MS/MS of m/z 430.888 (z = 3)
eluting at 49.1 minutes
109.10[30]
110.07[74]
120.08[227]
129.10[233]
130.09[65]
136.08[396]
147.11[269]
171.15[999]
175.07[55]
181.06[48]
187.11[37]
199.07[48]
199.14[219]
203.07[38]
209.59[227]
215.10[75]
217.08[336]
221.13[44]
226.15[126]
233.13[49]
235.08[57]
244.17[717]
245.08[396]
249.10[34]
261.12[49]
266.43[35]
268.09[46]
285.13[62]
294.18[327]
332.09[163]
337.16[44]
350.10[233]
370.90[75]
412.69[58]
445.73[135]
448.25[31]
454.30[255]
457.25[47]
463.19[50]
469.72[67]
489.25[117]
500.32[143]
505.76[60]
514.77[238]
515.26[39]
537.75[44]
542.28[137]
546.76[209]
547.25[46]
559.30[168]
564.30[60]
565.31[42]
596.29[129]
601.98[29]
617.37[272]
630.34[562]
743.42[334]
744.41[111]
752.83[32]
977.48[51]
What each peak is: 171.15 a2 | 630.34 y5 | 743.42 y6 | 294.18 y2 | 147.11 y1 | 350.10 internal DSM(ox) | 129.10 y1-H2O | 120.08 imm F | 199.14 b2 | 546.76 y9++ | 559.30 y4 | 332.09 internal DSM(ox)-H2O | 542.28 y4-NH3 | 445.73 y7++ | 596.29 y10++ | 489.25 y8++ | 215.10 internal VD | 110.07 imm H | 130.09 y1-NH3 | 285.13 internal HF | 564.30 y10-CH4SO++ | 235.08 internal SM(ox) | 175.07 internal DS-CO | 977.48 y8 | 463.19 internal DSM(ox)L | 261.12 internal M(ox)L | 233.13 internal M(ox)L-CO | 457.25 y8-CH4SO++ | 337.16 internal AQH | 537.75 y9-H2O++ | 203.07 internal DS | 187.11 internal VD-CO
Best candidate: VVDSM(ox)LAQHFK (near certain)
Calculated mass: 1289.6438 Da; Matched intensity: 57%; Bond coverage: 9 of 10; From protein: Probable phosphoketolase (BSQ49_05445, A0A3Q8CC37); Observed mass: 1289.642 Da; Order not fixed by the main ion series: Q8-H9

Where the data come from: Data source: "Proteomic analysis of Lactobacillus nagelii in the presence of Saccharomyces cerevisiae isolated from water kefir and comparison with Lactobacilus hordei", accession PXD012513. Sample details: organism: Liquorilactobacillus hordei; strain: TMW 1.1822; material: whole culture cells; treatment: none (single culture); time: 10 hour; medium: water kefir medium. Protein digestion was performed with trypsin. For these measurements the instrument was Q Exactive HF and fragmentation was done by HCD.